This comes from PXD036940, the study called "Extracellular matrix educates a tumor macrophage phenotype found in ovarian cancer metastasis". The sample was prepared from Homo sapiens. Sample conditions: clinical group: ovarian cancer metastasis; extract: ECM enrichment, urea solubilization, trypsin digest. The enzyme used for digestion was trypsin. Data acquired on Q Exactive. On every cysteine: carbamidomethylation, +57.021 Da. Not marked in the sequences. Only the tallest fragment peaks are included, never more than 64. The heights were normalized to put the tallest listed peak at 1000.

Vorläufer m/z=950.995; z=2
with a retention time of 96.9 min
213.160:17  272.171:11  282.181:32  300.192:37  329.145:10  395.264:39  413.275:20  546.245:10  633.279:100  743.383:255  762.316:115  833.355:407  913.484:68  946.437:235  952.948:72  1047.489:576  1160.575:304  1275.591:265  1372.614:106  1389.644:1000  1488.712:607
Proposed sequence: VLSIVNDLTIAESNCPR
Chance of being right: 99%
Molecular formula: C80H137N23O28S
Backbone bonds with an ion: 13 of 16
Protein match: Collagen alpha-3(VI) chain (COL6A3, P12111)
Organism: Homo sapiens
Peptide ends: one end was not made by the enzyme
Ion assignments: 213.16 is b2, 272.17 is y2, 282.18 is b3-H2O, 300.19 is b3, 329.15 is VND internal, 395.26 is b4-H2O, 413.28 is b4, 546.25 is y4, 633.28 is y5, 762.32 is y6, 833.36 is y7, 946.44 is y8, 1047.49 is y9, 1160.58 is y10, 1275.59 is y11, 1372.61 is y12-NH3, 1389.64 is y12, 1488.71 is y13